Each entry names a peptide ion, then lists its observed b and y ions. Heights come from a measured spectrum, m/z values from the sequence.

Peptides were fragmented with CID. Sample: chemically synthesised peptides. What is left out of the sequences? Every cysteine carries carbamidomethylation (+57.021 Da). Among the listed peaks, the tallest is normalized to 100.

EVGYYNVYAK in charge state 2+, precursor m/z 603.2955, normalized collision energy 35
218.150 5 y2+
229.118 4 b2+
381.213 18 y3+
449.203 3 b4+
460.729 2 y7++
480.282 10 y4+
489.240 15 y8++
538.774 2 y9++
594.325 90 y5+
612.266 1 b5+
757.388 100 y6+
825.378 2 b7+
920.451 4 y7+
977.473 32 y8+
1059.478 8 b9+

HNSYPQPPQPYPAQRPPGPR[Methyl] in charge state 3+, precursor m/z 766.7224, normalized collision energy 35
252.109 7 b2+
339.141 2 b3+
495.286 2 y9++
502.204 8 b4+
525.244 4 b9++
537.314 2 y5+
599.257 1 b5+
625.344 5 y11++
693.415 1 y6+
703.828 3 b12++
727.316 8 b6+
737.899 6 y13++
739.347 3 b13++
786.426 33 y14++
850.455 2 y15++
881.426 3 b15++
898.981 100 y16++
980.513 22 y17++
1024.029 52 y18++
1049.480 2 b9+
1081.051 24 y19++

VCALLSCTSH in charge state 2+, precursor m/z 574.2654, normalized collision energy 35
243.109 13 y2+
260.106 30 b2+
331.143 34 b3+
344.156 5 y3+
409.197 1 y7++
444.228 33 b4+
444.716 5 y8++
504.187 22 y4+
524.731 16 y9++
557.312 55 b5+
591.219 91 y5+
644.344 6 b6+
704.303 78 y6+
804.374 4 b7+
817.387 45 y7+
888.424 100 y8+
905.422 3 b8+
992.454 2 b9+
1048.455 2 y9+

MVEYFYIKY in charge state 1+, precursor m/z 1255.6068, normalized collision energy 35
360.159 1 b3+
423.260 2 y3+
523.222 9 b4+
586.324 17 y4+
670.291 27 b5+
733.392 13 y5+
833.354 100 b6+
896.455 29 y6+
946.438 77 b7+
1025.498 8 y7+
1074.533 8 b8+
1124.566 2 y8+

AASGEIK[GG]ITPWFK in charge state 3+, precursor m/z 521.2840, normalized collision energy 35
230.114 1 b3+
289.160 10 y4++
294.181 2 y2+
339.684 13 y5++
386.203 9 b7++
396.226 4 y6++
416.178 5 b5+
442.745 9 b8++
480.261 3 y3+
493.269 28 b9++
529.262 9 b6+
573.837 7 y8++
577.313 76 y4+
638.358 3 y9++
666.869 9 y10++
678.361 38 y5+
708.370 1 b12++
710.385 100 y11++
745.904 4 y12++
771.400 7 b7+
791.445 25 y6+
884.484 3 b8+
985.531 1 b9+

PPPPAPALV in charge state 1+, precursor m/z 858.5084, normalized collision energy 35
399.260 7 y4+
460.255 8 b5+
470.297 4 y5+
567.350 4 y6+
628.345 7 b7+
664.403 100 y7+
741.429 68 b8+
761.456 24 y8+

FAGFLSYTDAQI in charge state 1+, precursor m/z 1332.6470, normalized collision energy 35
536.287 4 b5+
547.272 2 y5+
623.319 2 b6+
710.336 8 y6+
786.382 11 b7+
797.368 9 y7+
887.430 7 b8+
910.452 6 y8+
1002.457 28 b9+
1057.520 2 y9+
1073.494 38 b10+
1114.542 9 y10+
1201.552 100 b11+

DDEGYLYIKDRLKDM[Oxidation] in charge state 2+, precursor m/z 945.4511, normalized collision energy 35
409.175 6 y3+
417.125 4 b4+
522.259 4 y4+
580.189 6 b5+
599.318 2 y9++
655.860 4 y10++
678.360 21 y5+
684.825 2 b11++
693.273 8 b6+
737.392 4 y11++
741.367 6 b12++
765.903 25 y12++
793.387 15 y6+
805.415 73 b13++
830.424 77 y13++
856.336 27 b7+
862.928 100 b14++
887.938 56 y14++
921.482 23 y7+
969.420 4 b8+
1034.566 17 y8+
1197.630 19 y9+
1212.542 21 b10+
1310.714 10 y10+
1368.643 4 b11+
1481.727 4 b12+

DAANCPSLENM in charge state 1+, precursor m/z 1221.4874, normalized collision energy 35
506.228 2 y4+
532.182 4 b5+
593.260 2 y5+
629.235 1 b6+
690.313 100 y6+
716.267 4 b7+
829.351 28 b8+
850.343 39 y7+
958.393 61 b9+
964.386 26 y8+
1035.423 21 y9+
1072.436 38 b10+
1106.460 7 y10+

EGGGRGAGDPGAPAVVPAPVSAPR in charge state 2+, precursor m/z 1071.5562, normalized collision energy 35
757.322 97 b9+
758.879 5 b18++
794.452 2 y8+
893.520 1 y9+
1007.035 6 y23++
1063.626 3 y11+
1160.679 2 y12+
1385.790 100 y15+

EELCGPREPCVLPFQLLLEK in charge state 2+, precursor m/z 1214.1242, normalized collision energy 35
389.239 4 y3+
502.324 6 y4+
600.374 5 y10++
615.408 7 y5+
664.292 1 b11++
686.281 1 b6+
720.834 5 b12++
728.915 2 y12++
743.466 5 y6+
769.361 3 b13++
842.383 12 b7+
871.487 3 y14++
890.535 5 y7+
906.924 9 b15++
920.013 8 y15++
948.524 11 y16++
963.466 27 b16++
971.425 18 b8+
987.587 53 y8+
1020.008 21 b17++
1028.540 9 y17++
1068.478 12 b9+
1076.550 9 b18++
1085.082 37 y18++
1100.671 11 y9+
1141.071 11 b19++
1149.603 13 y19++
1199.740 6 y10+
1228.509 4 b10+
1327.577 20 b11+
1440.661 100 b12+
1456.823 18 y12+
1537.714 2 b13+
1585.866 3 y13+
1684.782 9 b14+
1812.841 11 b15+
1896.041 2 y16+
1925.925 11 b16+

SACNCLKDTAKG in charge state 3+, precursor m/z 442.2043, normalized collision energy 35
159.076 5 b2+
310.174 2 y6++
376.219 1 y4+
491.246 2 y5+
503.753 13 y9++
583.768 100 y10++
619.341 6 y6+

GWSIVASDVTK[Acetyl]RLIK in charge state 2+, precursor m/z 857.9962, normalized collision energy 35
244.108 5 b2+
260.197 4 y2+
331.140 15 b3+
373.281 10 y3+
444.224 12 b4+
450.305 2 y7++
507.819 7 y8++
529.382 21 y4+
543.293 20 b5+
551.335 8 y9++
586.854 15 y10++
593.809 2 b11++
614.330 35 b6+
636.388 20 y11++
671.859 95 b12++
692.930 17 y12++
699.488 21 y5+
701.362 10 b7+
728.401 53 b13++
736.446 54 y13++
784.943 20 b14++
800.535 49 y6+
816.389 29 b8+
899.604 100 y7+
915.457 10 b9+
1014.631 31 y8+
1016.505 10 b10+
1101.663 67 y9+
1172.700 68 y10+
1186.610 5 b11+
1271.768 35 y11+
1342.711 14 b12+
1384.852 3 y12+
1455.795 27 b13+
1471.884 9 y13+
1568.880 33 b14+

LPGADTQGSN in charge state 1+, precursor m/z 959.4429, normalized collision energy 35
339.203 2 b4+
405.173 6 y4+
454.230 51 b5+
506.221 13 y5+
555.277 10 b6+
621.247 7 y6+
683.336 66 b7+
692.285 4 y7+
740.357 18 b8+
749.306 27 y8+
827.389 26 b9+
846.359 100 y9+